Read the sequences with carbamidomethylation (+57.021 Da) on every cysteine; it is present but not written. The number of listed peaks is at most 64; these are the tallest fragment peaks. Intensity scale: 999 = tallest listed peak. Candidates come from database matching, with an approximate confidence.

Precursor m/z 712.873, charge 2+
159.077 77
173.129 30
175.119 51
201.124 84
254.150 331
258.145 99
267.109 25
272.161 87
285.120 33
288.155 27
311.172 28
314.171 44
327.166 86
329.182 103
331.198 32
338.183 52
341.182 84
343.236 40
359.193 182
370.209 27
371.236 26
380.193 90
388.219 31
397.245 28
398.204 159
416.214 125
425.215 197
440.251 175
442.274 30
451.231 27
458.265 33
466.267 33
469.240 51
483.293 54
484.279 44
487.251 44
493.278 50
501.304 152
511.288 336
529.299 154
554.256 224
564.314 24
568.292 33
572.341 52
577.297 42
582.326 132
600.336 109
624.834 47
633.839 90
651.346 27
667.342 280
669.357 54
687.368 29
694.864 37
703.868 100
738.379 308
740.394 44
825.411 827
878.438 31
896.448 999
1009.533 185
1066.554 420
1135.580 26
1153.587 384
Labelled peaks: y8 (896.45), y7 (825.41), y10 (1066.55), y11 (1153.59), b6-H2O (511.29), b3-H2O (254.15), y6 (738.38), y5 (667.34), y4 (554.26), y3 (425.22), y9 (1009.53), b4 (359.19), b5-H2O (398.20), b6 (529.30), a6 (501.30), b7-H2O (582.33), b5 (416.21), b7 (600.34), internal-SGLA (329.18), prec-H2O++ (703.87), internal-LSG (258.15), y12++ (633.84), b3 (272.16), b4-H2O (341.18), internal-SL (201.12), b2 (159.08), b8-H2O (669.36), y2 (338.18), a7 (572.34), y1 (175.12), y12-H2O++ (624.83), internal-ALE (314.17), b9-H2O (740.39), y11++ (577.30), y11-H2O++ (568.29), a4 (331.20), a5 (388.22), y8-H2O (878.44), internal-SL-CO (173.13), b8 (687.37), internal-SLS (288.16), y11-H2O (1135.58)
Leading candidate: ASLSGLASALESYR [99%]
PTMs: none
Molecular formula: C61H101N17O22
Explained intensity: 87%
Backbone bonds with an ion: 12 of 13
Order not shown by the fragments: A1-S2

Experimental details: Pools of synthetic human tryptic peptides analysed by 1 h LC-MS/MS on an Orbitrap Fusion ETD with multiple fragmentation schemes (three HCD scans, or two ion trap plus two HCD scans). Sample details: run type: standard. Fragmentation technique: HCD. Source: synthetic peptides.